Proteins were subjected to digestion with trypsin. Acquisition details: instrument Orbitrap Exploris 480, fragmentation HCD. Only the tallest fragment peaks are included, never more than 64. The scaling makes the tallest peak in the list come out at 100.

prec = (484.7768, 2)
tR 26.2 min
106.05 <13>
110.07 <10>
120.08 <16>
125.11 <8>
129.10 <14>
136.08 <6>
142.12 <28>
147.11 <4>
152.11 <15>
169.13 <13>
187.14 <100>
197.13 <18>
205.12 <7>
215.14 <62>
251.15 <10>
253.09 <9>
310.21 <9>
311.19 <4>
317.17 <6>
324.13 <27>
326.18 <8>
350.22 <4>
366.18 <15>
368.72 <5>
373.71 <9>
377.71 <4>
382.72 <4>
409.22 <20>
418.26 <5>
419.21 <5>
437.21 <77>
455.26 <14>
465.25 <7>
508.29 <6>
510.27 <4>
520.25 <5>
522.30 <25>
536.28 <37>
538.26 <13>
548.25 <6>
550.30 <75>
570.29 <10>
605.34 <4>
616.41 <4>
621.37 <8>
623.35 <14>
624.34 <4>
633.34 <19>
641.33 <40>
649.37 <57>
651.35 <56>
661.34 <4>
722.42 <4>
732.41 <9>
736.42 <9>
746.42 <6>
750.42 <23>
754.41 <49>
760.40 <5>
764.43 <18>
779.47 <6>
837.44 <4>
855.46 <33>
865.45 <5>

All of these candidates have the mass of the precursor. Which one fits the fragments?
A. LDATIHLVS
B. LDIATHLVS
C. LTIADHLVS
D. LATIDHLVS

C; LTIADHLVS. Count the b and y ions that match: 8 for A, 8 for B, 13 for C and 9 for D.

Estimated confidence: almost certain, 99%
Peaks accounted for:
m/z 106.05: y1+
m/z 110.07: immonium H
m/z 187.14: a2+
m/z 197.13: b2-H2O+
m/z 205.12: y2+
m/z 215.14: b2+
m/z 251.15: internal HL
m/z 253.09: internal DH
m/z 310.21: b3-H2O+
m/z 317.17: b6-H2O++
m/z 324.13: internal ADH
m/z 326.18: b6++
m/z 350.22: internal HLV
m/z 366.18: internal DHL
m/z 373.71: b7-H2O++
m/z 377.71: y7++
m/z 382.72: b7++
m/z 437.21: internal IADH
m/z 455.26: y4+
m/z 465.25: internal DHLV
m/z 570.29: y5+
m/z 623.35: a6+
m/z 633.34: b6-H2O+
m/z 641.33: y6+
m/z 651.35: b6+
m/z 746.42: b7-H2O+
m/z 754.41: y7+
m/z 764.43: b7+
m/z 837.44: y8-H2O+
m/z 855.46: y8+